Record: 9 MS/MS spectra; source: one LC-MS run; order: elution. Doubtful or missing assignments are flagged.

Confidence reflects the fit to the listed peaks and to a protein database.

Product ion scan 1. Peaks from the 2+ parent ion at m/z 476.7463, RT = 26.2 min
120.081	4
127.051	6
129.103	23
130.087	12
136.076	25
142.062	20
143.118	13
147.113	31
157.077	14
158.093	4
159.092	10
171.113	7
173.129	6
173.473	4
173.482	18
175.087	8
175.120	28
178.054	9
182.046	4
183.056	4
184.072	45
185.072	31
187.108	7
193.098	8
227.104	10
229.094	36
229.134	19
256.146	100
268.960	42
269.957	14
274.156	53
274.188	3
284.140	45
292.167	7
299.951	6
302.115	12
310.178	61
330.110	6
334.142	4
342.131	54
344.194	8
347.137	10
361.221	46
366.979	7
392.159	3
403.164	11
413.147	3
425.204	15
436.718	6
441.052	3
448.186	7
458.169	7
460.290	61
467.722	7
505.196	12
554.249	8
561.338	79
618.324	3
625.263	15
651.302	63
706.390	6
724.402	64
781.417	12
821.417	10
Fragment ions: none made
Proposed sequence: none found

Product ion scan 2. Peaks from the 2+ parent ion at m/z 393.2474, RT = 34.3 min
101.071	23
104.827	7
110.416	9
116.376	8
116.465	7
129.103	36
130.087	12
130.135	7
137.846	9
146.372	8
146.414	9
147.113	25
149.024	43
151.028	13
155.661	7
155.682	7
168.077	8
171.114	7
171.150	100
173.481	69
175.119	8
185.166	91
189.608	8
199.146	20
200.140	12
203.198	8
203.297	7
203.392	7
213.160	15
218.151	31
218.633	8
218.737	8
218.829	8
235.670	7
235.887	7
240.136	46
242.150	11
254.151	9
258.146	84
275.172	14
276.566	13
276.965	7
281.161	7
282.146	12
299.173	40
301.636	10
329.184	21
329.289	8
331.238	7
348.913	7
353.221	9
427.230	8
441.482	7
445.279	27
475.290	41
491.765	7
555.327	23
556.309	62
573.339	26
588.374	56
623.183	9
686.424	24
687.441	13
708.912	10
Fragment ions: 147.11 is y1+ +K | 275.17 is y2+ +Q | 445.28 is y4+ +GL | 573.34 is y5+ +Q | 686.42 is y6+ +L | 213.16 is b2+ +VL | 129.10 is y1-H2O+ | 130.09 is y1-NH3+ | 258.15 is y2-NH3+ | 556.31 is y5-NH3+ | 185.17 is a2+ | 299.17 is internal-LQG | 427.23 is internal-QGLQ | 101.07 is imm(Q)
Proposed sequence: VLQGLQK (confidence 90%)

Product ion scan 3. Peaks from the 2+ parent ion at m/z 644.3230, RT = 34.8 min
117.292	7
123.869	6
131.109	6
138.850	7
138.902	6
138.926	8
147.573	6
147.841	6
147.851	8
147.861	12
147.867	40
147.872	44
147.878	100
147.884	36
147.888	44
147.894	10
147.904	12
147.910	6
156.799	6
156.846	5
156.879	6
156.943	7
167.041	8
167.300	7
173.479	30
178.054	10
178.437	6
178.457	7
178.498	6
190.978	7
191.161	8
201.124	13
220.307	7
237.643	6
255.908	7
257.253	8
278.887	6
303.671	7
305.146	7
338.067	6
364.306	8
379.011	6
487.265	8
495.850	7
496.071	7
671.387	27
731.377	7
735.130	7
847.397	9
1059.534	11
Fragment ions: 487.27 is y4+ | 671.39 is y6+ +AI | 1059.53 is y9+ +C[Carbamidomethyl]DI | 201.12 is a2+
Proposed sequence: EVC[Carbamidomethyl]DIAITPNR (confidence 45%)

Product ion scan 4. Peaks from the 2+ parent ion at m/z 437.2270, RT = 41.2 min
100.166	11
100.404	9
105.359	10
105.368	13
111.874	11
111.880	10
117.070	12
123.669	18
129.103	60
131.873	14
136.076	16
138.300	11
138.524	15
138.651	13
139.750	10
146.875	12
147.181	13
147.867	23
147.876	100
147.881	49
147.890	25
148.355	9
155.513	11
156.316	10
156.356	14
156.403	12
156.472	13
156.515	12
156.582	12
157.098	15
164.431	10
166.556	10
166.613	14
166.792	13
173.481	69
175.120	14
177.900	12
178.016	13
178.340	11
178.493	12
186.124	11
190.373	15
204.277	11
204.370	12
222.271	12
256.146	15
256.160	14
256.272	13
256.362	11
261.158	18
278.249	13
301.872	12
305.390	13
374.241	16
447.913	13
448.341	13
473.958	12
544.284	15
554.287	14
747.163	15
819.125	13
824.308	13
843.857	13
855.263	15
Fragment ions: none made
Proposed sequence: unidentified

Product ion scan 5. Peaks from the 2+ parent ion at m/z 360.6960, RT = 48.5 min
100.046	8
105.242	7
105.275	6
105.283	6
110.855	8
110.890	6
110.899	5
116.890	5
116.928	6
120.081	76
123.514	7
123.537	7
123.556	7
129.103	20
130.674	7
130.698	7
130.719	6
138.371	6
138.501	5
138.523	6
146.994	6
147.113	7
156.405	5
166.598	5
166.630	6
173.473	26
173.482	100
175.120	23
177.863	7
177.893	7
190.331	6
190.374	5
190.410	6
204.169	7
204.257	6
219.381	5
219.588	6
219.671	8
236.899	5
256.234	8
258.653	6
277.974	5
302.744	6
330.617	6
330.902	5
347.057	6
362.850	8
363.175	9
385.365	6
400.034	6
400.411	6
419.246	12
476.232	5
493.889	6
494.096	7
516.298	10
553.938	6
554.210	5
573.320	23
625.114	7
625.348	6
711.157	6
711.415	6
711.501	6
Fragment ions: none made
Proposed sequence: unassigned

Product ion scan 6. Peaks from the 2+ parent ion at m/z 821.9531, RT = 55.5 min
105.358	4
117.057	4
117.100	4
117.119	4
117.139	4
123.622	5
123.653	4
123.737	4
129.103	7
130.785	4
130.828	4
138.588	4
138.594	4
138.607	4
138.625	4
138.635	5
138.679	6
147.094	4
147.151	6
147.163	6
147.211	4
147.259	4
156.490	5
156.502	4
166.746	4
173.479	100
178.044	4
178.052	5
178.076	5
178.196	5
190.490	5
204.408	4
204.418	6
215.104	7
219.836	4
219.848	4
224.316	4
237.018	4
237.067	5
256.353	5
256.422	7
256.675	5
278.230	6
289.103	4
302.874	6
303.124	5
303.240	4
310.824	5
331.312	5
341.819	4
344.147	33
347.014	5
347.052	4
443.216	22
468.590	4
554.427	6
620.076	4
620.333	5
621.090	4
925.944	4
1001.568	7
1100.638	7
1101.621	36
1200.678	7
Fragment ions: 1101.62 is y10+ | 1200.68 is y11+ +V | 215.10 is b2+ +VD | 344.15 is b3+ +E | 443.22 is b4+ +V | 129.10 is y1-H2O+
Proposed sequence: VDEVVPDTVTVTIQK (confidence 40%)

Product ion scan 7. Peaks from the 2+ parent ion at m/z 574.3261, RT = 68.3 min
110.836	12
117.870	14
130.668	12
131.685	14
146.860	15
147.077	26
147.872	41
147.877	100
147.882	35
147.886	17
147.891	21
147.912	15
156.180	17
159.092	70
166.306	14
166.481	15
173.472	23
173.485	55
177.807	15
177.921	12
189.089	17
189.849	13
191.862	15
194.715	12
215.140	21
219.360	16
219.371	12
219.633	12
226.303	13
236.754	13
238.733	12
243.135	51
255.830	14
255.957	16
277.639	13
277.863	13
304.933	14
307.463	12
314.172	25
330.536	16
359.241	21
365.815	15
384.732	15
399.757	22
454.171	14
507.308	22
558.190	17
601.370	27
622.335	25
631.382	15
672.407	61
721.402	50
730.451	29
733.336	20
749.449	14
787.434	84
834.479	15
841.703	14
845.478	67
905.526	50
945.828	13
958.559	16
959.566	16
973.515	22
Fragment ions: 507.31 is y4+ | 622.34 is y5+ +D | 721.40 is y6+ +V | 834.48 is y7+ +L | 905.53 is y8+ +A | 243.14 is b2+ +LE | 314.17 is b3+ +A | 215.14 is a2+
Proposed sequence: LEALVDGFRK (confidence 75%)

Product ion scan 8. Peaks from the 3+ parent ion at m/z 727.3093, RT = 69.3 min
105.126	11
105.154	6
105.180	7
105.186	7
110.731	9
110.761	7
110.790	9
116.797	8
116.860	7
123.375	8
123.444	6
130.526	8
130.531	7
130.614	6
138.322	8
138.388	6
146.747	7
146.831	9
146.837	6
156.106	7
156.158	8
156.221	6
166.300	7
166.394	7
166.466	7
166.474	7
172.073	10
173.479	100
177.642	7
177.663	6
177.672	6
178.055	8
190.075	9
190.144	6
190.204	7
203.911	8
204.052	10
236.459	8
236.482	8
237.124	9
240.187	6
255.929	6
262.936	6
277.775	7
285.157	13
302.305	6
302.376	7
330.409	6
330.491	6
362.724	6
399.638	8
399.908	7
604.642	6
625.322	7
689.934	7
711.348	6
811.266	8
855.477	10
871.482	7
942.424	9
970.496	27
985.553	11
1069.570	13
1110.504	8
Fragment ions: 711.35 is y6+ | 942.42 is y8+ +C[Carbamidomethyl]A | 1110.50 is y10+ +PA | 811.27 is b6-NH3+
Proposed sequence: QQC[Carbamidomethyl]NHC[Carbamidomethyl]LEPAC[Carbamidomethyl]ASAC[Carbamidomethyl]FVK (confidence 55%)

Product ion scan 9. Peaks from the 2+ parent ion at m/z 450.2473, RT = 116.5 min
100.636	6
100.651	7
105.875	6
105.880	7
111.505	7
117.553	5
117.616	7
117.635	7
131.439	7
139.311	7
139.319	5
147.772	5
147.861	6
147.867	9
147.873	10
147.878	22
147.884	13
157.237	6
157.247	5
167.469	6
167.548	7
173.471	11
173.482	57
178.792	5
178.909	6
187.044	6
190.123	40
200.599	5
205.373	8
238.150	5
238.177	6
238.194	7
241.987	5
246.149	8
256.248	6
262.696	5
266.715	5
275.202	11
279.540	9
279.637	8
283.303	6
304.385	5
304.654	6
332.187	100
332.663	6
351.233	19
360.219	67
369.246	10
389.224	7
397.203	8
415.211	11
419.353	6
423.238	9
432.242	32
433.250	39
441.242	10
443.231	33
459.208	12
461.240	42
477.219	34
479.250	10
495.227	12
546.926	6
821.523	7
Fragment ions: none made
Proposed sequence: no confident match

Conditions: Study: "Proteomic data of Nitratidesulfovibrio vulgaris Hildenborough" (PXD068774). Organism of origin: Nitratidesulfovibrio vulgaris str. Hildenborough. The sample: strain: Hildenborough DSM 644; material: whole cell pellet; treatment: no sulfamethoxazole; dose: 0 µM; medium: hydrogen, acetate, sulfate; time: day 31, late stationary phase; extract: tryptic digest of crude extract. enzyme=trypsin. MS2 spectra: HCD, acquired on Orbitrap Fusion.